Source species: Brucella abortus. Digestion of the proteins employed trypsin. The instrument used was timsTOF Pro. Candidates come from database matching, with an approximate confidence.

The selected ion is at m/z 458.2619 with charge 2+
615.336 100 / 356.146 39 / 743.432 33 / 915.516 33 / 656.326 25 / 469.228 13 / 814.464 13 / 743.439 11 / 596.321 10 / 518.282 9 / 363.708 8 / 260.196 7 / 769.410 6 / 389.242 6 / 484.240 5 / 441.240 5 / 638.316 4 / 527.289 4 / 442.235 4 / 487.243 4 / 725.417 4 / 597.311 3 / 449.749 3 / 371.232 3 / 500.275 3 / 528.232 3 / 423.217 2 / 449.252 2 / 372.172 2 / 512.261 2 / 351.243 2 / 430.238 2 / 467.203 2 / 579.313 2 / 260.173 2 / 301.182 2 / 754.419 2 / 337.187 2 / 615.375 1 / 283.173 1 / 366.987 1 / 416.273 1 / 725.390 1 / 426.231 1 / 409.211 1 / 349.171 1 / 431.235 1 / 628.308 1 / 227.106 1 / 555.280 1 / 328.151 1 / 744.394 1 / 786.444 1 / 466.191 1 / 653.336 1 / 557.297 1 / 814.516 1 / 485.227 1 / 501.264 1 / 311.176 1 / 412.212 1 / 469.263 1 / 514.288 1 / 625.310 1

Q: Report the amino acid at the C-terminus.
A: Lysine, K.

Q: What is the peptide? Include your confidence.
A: TAKPEEIK
How sure: almost certain, 99%
Runners-up: none in contention

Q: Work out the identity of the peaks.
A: 260.20: y2, 389.24: y3, 518.28: y4, 615.34: y5, 743.43: y6, 814.46: y7, 301.18: b3, 527.29: b5, 656.33: b6, 769.41: b7, 371.23: y3-H2O, 500.28: y4-H2O, 501.26: y4-NH3, 725.42: y6-H2O, 363.71: y6-NH3++, 283.17: b3-H2O, 638.32: b6-H2O, 449.25: p-H2O++, 449.75: p-NH3++, 915.52: p, 356.15: int(PEE), 469.23: int(PEEI), 484.24: int(KPEE)